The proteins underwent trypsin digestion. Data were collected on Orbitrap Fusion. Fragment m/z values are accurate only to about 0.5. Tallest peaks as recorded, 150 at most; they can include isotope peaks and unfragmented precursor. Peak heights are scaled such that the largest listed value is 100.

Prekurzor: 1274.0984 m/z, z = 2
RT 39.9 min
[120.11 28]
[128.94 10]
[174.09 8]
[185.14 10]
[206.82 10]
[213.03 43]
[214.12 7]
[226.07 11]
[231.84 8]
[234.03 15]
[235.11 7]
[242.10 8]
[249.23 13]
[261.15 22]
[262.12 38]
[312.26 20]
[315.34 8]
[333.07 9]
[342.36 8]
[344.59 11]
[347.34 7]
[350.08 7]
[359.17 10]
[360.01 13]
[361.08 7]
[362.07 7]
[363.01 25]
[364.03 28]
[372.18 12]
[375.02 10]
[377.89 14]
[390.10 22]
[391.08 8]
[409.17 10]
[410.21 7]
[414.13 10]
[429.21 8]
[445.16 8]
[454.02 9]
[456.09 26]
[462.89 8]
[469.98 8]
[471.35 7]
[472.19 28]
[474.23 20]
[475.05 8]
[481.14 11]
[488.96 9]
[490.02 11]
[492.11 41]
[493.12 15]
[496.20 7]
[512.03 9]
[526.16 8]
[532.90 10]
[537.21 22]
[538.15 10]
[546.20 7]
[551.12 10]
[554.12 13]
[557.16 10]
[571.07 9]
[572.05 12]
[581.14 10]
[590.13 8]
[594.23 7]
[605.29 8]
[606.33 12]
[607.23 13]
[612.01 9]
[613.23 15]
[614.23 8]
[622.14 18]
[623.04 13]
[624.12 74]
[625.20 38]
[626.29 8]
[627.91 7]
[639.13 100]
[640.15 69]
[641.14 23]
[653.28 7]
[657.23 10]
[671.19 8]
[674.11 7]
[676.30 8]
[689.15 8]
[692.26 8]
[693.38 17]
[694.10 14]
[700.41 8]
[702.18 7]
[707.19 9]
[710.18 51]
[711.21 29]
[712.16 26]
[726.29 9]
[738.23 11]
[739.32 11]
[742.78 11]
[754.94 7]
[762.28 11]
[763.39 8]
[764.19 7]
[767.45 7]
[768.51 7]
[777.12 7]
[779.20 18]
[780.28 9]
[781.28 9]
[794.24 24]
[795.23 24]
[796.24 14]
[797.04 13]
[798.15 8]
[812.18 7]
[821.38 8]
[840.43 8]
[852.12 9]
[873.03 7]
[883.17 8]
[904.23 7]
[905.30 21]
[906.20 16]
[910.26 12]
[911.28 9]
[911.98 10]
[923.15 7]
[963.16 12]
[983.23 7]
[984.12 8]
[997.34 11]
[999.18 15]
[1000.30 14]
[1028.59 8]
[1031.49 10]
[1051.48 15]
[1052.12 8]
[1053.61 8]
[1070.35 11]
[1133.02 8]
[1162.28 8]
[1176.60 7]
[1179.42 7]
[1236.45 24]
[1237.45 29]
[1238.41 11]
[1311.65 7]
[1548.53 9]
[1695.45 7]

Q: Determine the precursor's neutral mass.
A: A neutral mass of 2546.182 Da follows from (m/z − 1.00728) × 2.

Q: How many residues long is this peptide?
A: Residue count: 23.

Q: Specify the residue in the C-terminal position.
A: That is lysine (K).

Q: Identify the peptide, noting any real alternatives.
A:
- [+42.0106]-STFNFASMAAQLGQEQGISFENK (prob. 0.99)

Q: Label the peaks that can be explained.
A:
imm F: 120.11
y1-H2O: 128.94
b2-H2O: 213.03
y2: 261.15
a3: 350.08
b3-H2O: 360.01
y3: 390.10
b4: 492.11
b4 iso1: 493.12
y4: 537.21
y4 iso1: 538.15
b5-NH3: 622.14
y5: 624.12
y5 iso1: 625.20
b5: 639.13
b6-H2O: 692.26
b6: 710.18
b6 iso1: 711.21
y13²⁺: 739.32
b7-H2O: 779.20
y7: 794.24
y8-NH3: 905.30
b8-H2O: 910.26
b9: 999.18
y19²⁺: 1028.59
y9: 1051.48
b10: 1070.35
y10: 1179.42
y11: 1236.45
y14: 1548.53

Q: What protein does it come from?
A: Ran GTPase-activating protein (RanGAP, Q9VIW3, Drosophila melanogaster), residues 2 to 24.

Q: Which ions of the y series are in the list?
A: y2, y3, y4, y5, y7, y9, y10, y11, y13, y14 and y19.

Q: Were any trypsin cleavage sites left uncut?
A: None.

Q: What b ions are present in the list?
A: b4, b5, b6, b9 and b10.